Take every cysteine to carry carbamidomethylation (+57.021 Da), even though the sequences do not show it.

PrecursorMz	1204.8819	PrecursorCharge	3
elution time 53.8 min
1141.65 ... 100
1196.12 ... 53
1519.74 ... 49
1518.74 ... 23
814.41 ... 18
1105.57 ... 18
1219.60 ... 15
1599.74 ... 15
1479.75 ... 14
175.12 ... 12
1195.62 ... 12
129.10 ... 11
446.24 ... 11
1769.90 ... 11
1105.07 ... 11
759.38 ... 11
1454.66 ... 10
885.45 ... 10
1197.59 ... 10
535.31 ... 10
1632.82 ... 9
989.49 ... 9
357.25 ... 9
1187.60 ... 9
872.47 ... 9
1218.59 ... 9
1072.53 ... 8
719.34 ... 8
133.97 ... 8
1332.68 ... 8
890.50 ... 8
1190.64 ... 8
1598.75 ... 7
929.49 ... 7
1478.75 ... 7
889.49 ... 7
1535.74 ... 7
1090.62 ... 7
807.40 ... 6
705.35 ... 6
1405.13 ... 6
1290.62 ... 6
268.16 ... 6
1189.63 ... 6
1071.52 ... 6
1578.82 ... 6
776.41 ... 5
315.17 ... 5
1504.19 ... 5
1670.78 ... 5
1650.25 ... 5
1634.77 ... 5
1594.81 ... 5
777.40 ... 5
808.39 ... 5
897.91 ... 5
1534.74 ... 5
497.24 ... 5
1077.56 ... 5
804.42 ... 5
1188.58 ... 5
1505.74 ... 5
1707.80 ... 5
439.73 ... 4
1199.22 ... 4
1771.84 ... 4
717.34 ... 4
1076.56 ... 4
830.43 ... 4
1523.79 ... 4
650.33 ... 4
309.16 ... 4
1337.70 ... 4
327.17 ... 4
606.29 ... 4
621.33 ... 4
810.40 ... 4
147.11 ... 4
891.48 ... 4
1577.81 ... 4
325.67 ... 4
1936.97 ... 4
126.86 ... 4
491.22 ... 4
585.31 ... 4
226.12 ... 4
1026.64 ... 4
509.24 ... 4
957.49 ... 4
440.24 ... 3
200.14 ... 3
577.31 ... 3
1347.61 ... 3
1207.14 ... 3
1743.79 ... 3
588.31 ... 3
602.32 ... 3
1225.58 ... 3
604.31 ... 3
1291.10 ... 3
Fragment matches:
y1 +R 175.12
y4 +GFR 535.31
y4(2+) 268.16
y5 +D 650.33
y5(2+) 325.67
y7(2+) +ID 439.73
y8(2+) +D 497.24
y12(2+) 719.34
y15(2+) +EID 897.91
y21(2+) 1225.58
y23(2+) +DE 1347.61
y24(2+) +D 1405.13
y25(2+) +V 1454.66
y26(2+) +V 1504.19
b2 +KA 200.14
b3 +D 315.17
b5 +YQ 606.29
b6 +V 705.35
b7 +V 804.42
b21(2+) 1188.58
precursor-NH3(3+) 1199.22
Top candidate: KADYQVVDDEIEANIDEIDISEDDIDDGFRR, 0.90
Modifications: none
Elemental formula: C152H234N40O62
Bonds covered: 15 of 30
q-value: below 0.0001
Source protein: Calpain-2 catalytic subunit (CAPN2, Q27971)
Residues: 506-536
Protein's organism: Bos taurus
Order not shown by the fragments: K1-A2, Y4-Q5, D9-E10, I11-D16, E17-D19, I20-S21, E22-D23, I25-D26, G28-R30

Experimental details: The sample derives from Bos taurus. The sample: strain: Holstein; material: rumen epithelium. Protease: trypsin. Instrument used: Q Exactive HF. Fragmentation used: HCD.